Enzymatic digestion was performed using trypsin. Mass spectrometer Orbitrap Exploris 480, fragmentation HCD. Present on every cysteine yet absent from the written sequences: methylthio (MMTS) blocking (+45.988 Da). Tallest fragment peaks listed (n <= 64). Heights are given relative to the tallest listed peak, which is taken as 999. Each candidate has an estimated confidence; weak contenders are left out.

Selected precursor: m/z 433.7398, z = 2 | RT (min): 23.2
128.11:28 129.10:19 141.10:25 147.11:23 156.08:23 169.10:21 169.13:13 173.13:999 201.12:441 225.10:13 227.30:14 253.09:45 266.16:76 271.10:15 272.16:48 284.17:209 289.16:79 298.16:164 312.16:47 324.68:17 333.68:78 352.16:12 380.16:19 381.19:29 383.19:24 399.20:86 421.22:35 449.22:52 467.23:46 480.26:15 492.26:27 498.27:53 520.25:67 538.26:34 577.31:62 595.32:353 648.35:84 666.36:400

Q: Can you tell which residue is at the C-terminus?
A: Lysine, written K.

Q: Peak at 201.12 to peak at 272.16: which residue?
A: The gap amounts to 71.04; the matching residue is alanine (A) at residue mass 71.04.

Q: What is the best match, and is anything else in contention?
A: SIAPVDHK (0.99)

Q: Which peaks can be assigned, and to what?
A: 173.13 a2, 201.12 b2, 666.36 y6, 595.32 y5, 284.17 y2, 298.16 y5^2, 399.20 y3, 648.35 y6-H2O, 289.16 y5-H2O^2, 333.68 y6^2, 266.16 y2-H2O, 577.31 y5-H2O, 498.27 y4, 449.22 internal PVDH, 272.16 b3, 312.16 internal PVD, 253.09 internal DH, 381.19 y3-H2O, 141.10 internal AP-CO, 383.19 internal APVD, 147.11 y1, 169.10 internal AP, 129.10 y1-H2O, 324.68 y6-H2O^2, 480.26 y4-H2O, 225.10 internal DH-CO, 352.16 internal VDH

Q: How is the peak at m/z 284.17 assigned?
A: m/z 284.17, ion y2, the last 2 residues (HK), charge 1+.

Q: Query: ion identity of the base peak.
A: m/z 173.13 represents a2, namely the first 2 residues (SI), charge 1+, minus CO.

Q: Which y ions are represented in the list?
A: y1, y2, y3, y4, y5 and y6.